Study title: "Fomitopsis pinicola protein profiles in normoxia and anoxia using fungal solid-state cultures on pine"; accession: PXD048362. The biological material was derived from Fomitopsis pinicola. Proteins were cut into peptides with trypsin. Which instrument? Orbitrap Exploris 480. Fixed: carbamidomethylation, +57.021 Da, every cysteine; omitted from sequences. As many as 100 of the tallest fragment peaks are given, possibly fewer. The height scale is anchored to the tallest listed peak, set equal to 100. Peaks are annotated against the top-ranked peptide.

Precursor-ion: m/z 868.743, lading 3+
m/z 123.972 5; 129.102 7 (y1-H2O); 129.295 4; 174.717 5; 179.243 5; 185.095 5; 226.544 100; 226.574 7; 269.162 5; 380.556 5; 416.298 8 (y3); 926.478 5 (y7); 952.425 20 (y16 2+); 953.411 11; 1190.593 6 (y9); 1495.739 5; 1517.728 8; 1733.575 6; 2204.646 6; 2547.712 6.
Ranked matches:
1. GTGVVTSVPSDSPDDYTTYMDLRK - tentative, 60%